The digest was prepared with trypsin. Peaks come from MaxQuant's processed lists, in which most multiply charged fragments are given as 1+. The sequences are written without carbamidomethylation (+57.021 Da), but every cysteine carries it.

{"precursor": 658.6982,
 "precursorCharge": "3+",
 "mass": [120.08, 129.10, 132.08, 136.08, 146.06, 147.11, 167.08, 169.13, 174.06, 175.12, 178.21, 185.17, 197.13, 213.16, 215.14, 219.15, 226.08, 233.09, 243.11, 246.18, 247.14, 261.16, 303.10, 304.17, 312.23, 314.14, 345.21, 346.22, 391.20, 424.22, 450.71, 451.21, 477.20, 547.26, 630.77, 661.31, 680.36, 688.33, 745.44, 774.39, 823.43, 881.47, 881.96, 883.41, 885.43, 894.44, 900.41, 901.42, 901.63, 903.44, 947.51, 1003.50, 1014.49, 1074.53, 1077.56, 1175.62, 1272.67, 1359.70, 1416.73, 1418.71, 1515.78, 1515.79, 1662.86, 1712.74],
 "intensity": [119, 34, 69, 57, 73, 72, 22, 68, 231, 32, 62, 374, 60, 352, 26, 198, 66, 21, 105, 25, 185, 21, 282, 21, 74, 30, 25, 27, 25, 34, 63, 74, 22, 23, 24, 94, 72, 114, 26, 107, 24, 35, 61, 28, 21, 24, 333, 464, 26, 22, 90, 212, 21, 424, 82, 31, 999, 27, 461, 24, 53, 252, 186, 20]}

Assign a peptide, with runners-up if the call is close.
IVVFVGSPVESDEKELVK (almost certain)

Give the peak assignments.
147.11 = y1 +K | 246.18 = y2 +V | 745.44 = y6 | 947.51 = y8 +SD | 1175.62 = y10 +VE | 1272.67 = y11 +P | 1359.70 = y12 +S | 680.36 = y12 2+ | 1416.73 = y13 +G | 1515.79 = y14 +V | 1662.86 = y15 +F | 881.47 = y16 2+ +V | 213.16 = b2 +IV | 312.23 = b3 +V | 129.10 = y1-H2O | 823.43 = y15-NH3 2+ | 185.17 = a2 | 169.13 = internal PV-CO | 197.13 = internal PV | 219.15 = internal VF-CO | 247.14 = internal VF | 304.17 = internal FVG | 346.22 = internal VVF | 391.20 = internal FVGS | 120.08 = Imm-F